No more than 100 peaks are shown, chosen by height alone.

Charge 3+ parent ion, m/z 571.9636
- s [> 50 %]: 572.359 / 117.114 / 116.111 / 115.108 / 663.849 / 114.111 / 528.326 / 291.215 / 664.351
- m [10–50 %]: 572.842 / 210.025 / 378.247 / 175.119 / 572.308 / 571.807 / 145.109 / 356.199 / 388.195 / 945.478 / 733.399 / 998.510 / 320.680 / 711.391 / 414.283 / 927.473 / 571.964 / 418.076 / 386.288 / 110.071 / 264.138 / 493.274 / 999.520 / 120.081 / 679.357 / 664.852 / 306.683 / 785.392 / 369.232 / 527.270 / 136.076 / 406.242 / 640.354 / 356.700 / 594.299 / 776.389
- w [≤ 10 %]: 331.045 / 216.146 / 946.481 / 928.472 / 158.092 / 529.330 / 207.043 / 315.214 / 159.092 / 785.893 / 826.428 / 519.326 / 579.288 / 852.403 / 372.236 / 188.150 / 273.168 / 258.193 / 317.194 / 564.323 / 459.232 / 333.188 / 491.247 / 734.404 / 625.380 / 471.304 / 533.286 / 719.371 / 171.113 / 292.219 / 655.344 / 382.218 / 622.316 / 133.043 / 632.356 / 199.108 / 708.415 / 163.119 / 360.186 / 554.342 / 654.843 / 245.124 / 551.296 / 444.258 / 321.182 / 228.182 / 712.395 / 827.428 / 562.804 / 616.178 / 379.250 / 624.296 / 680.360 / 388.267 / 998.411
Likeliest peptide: (itraq4)-QDPQRPDTWLASR
Conf.: confident, 99%
Also possible: none
Formula: C71[13C]3H116N23[15N]O23
Monoisotopic mass: 1712.8716 Da
Intensity explained: 42%
Cleavages seen: 8 of 12
Protein's organism: Mus musculus
Order taken from the database: P3-Q4, P6-D7, W9-L10, A11-S12
Annotated peaks:
| m/z | ion |
|---|---|
| 175.119 | y1 |
| 333.188 | y3 |
| 632.356 | y5 |
| 733.399 | y6 |
| 945.478 | y8 |
| 551.296 | y9^2 |
| 663.849 | y11^2 |
| 273.168 | b1 |
| 388.195 | b2 |
| 491.247 | b7^2 |
| 158.092 | y1-NH3 |
| 245.124 | y2-NH3 |
| 927.473 | y8-H2O |
| 654.843 | y11-H2O^2 |
| 571.964 | parent^3 |
| 382.218 | int. PQR |
| 594.299 | int. PQRPD |
| 159.092 | imm W |
| 145.109 | intact tag |
| 114.111 | reporter ion |
| 115.108 | reporter ion |
| 116.111 | reporter ion |
| 117.114 | reporter ion |
| 655.344 | y11-H2O^2 isotope |
| 664.351 | y11^2 isotope |
| 664.852 | y11^2 2nd isotope |
| 734.404 | y6 isotope |
| 928.472 | y8-H2O isotope |
| 946.481 | y8 isotope |

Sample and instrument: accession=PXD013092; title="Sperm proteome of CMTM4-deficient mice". The sample was prepared from Mus musculus. Experimental condition: material: sperm; itraq mix: Cmtm4 knockout and wild type. Proteolysis: trypsin. The data come from Q Exactive.